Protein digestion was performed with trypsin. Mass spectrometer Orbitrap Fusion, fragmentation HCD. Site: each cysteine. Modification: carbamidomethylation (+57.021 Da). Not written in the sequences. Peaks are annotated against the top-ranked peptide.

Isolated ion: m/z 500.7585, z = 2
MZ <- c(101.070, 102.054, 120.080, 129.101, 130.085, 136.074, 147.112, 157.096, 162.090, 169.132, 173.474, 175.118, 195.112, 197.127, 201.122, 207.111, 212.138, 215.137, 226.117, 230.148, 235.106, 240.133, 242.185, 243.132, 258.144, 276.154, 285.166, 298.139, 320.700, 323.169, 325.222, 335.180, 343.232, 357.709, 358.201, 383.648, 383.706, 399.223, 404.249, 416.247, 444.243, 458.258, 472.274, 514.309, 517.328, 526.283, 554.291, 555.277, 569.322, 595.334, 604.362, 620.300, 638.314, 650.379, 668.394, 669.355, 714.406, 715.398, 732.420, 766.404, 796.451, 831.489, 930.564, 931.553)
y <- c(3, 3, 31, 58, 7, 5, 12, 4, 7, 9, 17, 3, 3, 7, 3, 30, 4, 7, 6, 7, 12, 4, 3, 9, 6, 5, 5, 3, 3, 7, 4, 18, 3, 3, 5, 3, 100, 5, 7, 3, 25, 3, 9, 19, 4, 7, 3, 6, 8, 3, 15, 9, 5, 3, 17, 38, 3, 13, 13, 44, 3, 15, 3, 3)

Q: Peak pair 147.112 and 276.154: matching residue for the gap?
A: Delta = 129.042; match: glutamate (E) (residue mass 129.043).

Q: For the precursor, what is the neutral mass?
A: Taking the proton mass 1.00728 off the m/z and then multiplying by 2 gives 999.502 Da.

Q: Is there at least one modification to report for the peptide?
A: No, nothing to report.

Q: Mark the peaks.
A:
101.070 imm Q
102.054 imm E
120.080 imm F
129.101 y1-H2O
130.085 y1-NH3
147.112 y1
195.112 PP internal
207.111 a2
226.117 PQ internal
235.106 b2
258.144 y2-H2O
276.154 y2
298.139 PAE internal
323.169 PPQ internal
335.180 y6++
383.706 y7++
444.243 y4
554.291 y5-H2O
555.277 y5-NH3
620.300 PPQPAE internal
669.355 y6
766.404 y7

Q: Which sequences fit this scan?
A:
1. FSPPQPAEK, 0.99

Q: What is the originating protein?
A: Fatty acyl-hydrolase medium chain-like isoform X4 (ROHU_025185, A0A498MTB8), residues 71 to 79 (other genes whose proteins hold it: 4).

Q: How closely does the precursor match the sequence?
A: By calculation the m/z is 500.7585, which means an error of -0.1 ppm.

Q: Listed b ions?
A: b2.